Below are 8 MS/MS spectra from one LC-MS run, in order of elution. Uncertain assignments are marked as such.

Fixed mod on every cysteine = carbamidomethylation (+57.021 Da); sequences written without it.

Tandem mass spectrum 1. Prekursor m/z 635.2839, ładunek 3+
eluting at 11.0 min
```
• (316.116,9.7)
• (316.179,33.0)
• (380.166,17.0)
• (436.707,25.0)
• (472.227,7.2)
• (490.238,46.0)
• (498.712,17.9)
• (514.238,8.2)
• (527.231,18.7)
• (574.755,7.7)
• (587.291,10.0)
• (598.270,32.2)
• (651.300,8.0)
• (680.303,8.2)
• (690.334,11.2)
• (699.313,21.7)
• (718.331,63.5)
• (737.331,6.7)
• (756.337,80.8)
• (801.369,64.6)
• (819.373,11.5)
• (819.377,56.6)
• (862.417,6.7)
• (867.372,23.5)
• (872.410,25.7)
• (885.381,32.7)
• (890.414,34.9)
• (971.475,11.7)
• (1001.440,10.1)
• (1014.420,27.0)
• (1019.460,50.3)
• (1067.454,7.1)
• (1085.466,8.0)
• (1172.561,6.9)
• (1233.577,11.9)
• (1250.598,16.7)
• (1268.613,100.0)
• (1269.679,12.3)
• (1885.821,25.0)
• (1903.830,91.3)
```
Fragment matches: prec at 1903.830, y7 at 756.337, b8-H2O at 801.369, b7 at 718.331, b8 at 819.377, b10 at 1019.460, b5 at 490.238, b9 at 890.414, b3-H2O at 316.179, y8 at 885.381, y5 at 598.270, y9 at 1014.420, b9-H2O at 872.410, b9-H2O²⁺ at 436.707, y8-H2O at 867.372, y6 at 699.313, y4 at 527.231, y9-H2O²⁺ at 498.712, y3 at 380.166, a7 at 690.334, b10-H2O at 1001.440, b6 at 587.291, b14-H2O²⁺ at 680.303, y10 at 1085.466, b11²⁺ at 574.755, b5-H2O at 472.227, y10-H2O at 1067.454, a9 at 862.417
Best match: HPVS(-h2o)SPMTAEEGTAFHHS (possible); else HPVSS(-h2o)PMTAEEGTAFHHS (possible)
Too few site-determining ions to place the modification firmly.
Source protein: Glutamate decarboxylase (Amuc_0372, B2UN99)
Residues: 449-466

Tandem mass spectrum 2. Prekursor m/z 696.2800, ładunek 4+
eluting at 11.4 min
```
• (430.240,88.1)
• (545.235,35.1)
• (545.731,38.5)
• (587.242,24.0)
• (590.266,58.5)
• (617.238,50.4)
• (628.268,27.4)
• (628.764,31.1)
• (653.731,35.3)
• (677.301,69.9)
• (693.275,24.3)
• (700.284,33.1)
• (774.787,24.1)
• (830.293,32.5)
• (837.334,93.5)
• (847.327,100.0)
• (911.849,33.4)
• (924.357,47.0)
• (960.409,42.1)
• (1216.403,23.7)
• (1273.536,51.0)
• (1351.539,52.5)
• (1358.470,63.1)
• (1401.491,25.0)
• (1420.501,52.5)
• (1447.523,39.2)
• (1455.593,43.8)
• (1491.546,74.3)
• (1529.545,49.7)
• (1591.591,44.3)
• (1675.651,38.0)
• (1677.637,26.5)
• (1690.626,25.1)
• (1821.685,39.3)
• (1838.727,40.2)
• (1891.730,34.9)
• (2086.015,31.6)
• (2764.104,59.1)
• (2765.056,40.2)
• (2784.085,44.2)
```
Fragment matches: b7 at 847.327, y7 at 837.334, y4 at 430.240, y14 at 1491.546, y6 at 677.301, y5 at 590.266, y13 at 1420.501, b11-H2O at 1273.536, b5 at 617.238, y8 at 924.357, b8 at 960.409, y16-H2O at 1675.651, y17²⁺ at 911.849, b6-H2O at 700.284, b7-NH3 at 830.293
Best match: MQDNQTELETTAAANDTSCSCPSAR plus an aluminium ion in place of three protons (+23.958 Da), site not determined (possible)

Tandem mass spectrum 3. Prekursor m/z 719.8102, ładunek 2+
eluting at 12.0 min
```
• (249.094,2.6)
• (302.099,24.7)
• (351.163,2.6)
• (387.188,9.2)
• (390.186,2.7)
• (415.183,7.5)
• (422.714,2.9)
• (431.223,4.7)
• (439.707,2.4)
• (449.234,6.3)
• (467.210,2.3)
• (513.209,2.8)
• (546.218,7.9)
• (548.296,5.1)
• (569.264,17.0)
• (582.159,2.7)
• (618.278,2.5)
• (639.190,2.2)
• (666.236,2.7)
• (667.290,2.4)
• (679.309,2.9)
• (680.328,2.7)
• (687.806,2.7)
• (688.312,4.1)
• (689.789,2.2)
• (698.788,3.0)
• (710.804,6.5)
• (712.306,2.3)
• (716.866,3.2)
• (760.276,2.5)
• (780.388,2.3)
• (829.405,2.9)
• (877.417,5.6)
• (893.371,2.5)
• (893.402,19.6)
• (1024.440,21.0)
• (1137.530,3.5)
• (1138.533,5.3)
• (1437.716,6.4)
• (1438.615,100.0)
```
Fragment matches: prec at 1438.615, b3 at 302.099, y10 at 1024.440, y11²⁺ at 569.264, a4 at 387.188, b4 at 415.183, prec-H2O²⁺ at 710.804, y5 at 449.234, y9 at 877.417, y6 at 548.296, y5-H2O at 431.223, y11 at 1137.530, b7 at 760.276, y8 at 780.388
Best match: DGEIM(ox)D(-h2o)TMVGASSK (likely); else DGEIMD(-h2o)TM(ox)VGASSK (unlikely); else DGEIM(ox)DT(-h2o)MVGASSK (unlikely)
Too few site-determining ions to place the modification firmly.
Source protein: Thioredoxin (Amuc_0691, B2UPZ3)
Residues: 81-94

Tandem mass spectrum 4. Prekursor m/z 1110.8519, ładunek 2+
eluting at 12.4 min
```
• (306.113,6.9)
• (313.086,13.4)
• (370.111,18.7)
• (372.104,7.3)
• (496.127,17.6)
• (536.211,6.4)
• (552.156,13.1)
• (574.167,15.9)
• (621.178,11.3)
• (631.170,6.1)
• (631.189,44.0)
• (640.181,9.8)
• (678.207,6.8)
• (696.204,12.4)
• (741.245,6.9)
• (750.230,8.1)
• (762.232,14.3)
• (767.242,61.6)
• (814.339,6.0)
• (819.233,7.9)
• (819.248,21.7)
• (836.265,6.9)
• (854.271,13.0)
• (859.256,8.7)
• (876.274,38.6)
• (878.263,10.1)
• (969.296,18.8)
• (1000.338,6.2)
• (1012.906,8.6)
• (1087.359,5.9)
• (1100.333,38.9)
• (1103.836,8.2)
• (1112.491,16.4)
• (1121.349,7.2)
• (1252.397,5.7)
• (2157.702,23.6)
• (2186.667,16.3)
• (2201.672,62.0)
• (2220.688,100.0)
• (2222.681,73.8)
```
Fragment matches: prec at 2220.688, b8 at 767.242, y6 at 631.189, b11 at 1100.333, y9 at 876.274, y8 at 819.248, b10 at 969.296, y3 at 370.111, y5 at 574.167, y7 at 762.232, y2 at 313.086, b5 at 552.156, b9 at 854.271, b7 at 696.204, b6-H2O at 621.178, y12 at 1121.349, b9-H2O at 836.265, b7-H2O at 678.207, y11-CH4SO at 1000.338, y13 at 1252.397
Best match: SCSCGSGASDMGGMGGMGGM(ox)GMM(diox) (likely); else SCSCGSGASDMGGMGGMGGM(ox)GM(diox)M (unlikely)
Too few site-determining ions to place the modification firmly.
Source protein: Chaperonin GroEL (groEL, B2UKV8)
Residues: 528-550

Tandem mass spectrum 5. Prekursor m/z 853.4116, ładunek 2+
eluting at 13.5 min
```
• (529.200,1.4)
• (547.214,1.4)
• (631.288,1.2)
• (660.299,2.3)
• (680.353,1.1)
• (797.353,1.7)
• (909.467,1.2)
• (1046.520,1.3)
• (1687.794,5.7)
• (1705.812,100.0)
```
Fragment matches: prec at 1705.812, b6 at 660.299, b7 at 797.353, b5-H2O at 529.200, b5 at 547.214, y9 at 1046.520, y8 at 909.467, y6 at 680.353
Best match: (pyro)-EGYTNIHTQAYEVAK (unlikely)

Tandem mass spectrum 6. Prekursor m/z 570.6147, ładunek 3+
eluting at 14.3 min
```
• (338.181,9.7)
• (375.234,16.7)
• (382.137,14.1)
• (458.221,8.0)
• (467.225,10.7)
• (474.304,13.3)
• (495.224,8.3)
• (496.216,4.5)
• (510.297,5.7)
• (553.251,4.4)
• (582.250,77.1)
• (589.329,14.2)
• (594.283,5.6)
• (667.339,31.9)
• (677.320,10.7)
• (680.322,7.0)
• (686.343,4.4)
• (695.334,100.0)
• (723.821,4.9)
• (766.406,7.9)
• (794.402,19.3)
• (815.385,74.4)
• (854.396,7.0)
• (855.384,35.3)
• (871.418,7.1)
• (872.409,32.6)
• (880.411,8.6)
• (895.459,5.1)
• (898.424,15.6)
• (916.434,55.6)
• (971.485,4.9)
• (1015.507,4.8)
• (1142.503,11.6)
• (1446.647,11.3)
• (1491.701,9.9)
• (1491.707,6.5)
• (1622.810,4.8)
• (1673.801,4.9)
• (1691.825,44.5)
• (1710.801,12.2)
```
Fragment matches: b6 at 695.334, b5 at 582.250, y7 at 815.385, y8 at 916.434, a6 at 667.339, b7 at 794.402, y3 at 375.234, y8-H2O at 898.424, y5 at 589.329, HED internal at 382.137, y4 at 474.304, b4 at 467.225, b6-H2O at 677.320, b3 at 338.181, y12³⁺ at 458.221, a7 at 766.406, y13-H2O at 1491.707, y9 at 1015.507, y14 at 1622.810, y6-H2O at 686.343
Best match: SLHEDIVTQ(-nh3)DDVSIR (likely)

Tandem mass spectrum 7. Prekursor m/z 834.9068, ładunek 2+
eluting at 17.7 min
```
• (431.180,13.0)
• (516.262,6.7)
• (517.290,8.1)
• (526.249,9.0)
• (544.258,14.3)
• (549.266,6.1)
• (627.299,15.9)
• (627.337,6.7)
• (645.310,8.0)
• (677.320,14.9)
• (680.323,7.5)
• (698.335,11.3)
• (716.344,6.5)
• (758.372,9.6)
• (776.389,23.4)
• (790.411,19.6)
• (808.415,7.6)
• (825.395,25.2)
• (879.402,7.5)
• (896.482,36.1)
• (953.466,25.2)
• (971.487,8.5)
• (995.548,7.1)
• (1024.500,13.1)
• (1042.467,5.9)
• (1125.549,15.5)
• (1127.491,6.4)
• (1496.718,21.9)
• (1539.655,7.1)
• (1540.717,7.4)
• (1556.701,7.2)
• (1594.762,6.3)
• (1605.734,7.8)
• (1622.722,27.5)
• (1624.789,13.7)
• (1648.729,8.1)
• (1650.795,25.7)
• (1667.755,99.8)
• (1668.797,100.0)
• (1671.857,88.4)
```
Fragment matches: prec at 1668.797, y7 at 953.466, y12 at 1496.718, y6 at 790.411, b6-H2O at 627.299, y9 at 1125.549, b5 at 544.258, y8 at 1024.500, b4 at 431.180, b7-H2O at 698.335, b5-H2O at 526.249, b6 at 645.310, b8 at 879.402, y5 at 627.337, a5 at 516.262, b7 at 716.344, b9 at 1042.467
Best match: TAEELTAYYQE(-h2o)LQK (likely)

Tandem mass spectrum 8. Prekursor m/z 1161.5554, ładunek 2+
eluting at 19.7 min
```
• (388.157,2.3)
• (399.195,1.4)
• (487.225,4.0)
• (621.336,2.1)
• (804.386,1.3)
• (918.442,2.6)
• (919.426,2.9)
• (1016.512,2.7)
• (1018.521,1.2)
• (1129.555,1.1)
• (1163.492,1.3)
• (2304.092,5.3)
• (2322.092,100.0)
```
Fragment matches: prec at 2322.092, b4 at 487.225, b9 at 1016.512, y16²⁺ at 918.442, b3 at 388.157, y5 at 621.336
Best match: GW(ox)QVPAFTLPANCQDTVVM(ox)R (unlikely)

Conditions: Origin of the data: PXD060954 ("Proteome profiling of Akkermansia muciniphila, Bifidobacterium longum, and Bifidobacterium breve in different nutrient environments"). Species: Akkermansia muciniphila ATCC BAA-835. Sample details: strain: ATCC BAA-835; treatment: monoculture; medium: BHI base medium; material: cell pellet; time: 24 h. Protein digestion was performed with trypsin. Spectra were acquired on timsTOF Pro.